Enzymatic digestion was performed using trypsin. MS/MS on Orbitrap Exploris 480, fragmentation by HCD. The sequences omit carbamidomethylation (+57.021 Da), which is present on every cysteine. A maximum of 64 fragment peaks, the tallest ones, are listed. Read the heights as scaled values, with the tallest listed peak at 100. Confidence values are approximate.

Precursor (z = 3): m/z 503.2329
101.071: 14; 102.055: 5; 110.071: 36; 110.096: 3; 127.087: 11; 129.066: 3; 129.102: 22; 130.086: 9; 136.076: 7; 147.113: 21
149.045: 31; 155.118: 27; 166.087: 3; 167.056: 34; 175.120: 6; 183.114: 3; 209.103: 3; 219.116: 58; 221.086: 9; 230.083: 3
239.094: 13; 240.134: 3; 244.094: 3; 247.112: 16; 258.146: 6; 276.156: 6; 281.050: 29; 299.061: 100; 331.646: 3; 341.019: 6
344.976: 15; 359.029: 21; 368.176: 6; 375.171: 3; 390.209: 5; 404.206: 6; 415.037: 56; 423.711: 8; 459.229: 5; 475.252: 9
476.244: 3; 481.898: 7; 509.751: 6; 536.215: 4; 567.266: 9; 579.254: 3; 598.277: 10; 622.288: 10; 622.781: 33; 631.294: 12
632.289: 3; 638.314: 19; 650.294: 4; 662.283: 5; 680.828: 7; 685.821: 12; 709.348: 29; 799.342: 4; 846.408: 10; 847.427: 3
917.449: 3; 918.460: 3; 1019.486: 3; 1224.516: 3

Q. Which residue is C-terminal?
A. Lysine, K.

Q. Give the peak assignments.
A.
ion	m/z
y1+	147.113
y2+	276.156
y4+	475.252
y5+	638.314
y6+	709.348
y7+	846.408
y7++	423.711
y8+	917.449
y8++	459.229
y9++	509.751
y10++	567.266
y11++	631.294
y12++	680.828
b2+	247.112
b3+	375.171
b6+	662.283
b7+	799.342
y1-H2O+	129.102
y1-NH3+	130.086
y2-H2O+	258.146
y11-H2O++	622.288
y11-NH3++	622.781
b2-CH4SO+	183.114
a2+	219.116
precursor-CH4SO+++	481.898
imm Q	101.071
imm E	102.055
imm H	110.071
imm Y	136.076
y8+ M+1	918.460

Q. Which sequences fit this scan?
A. M(ox)VQDTAHAYAQEK (confidence 0.99)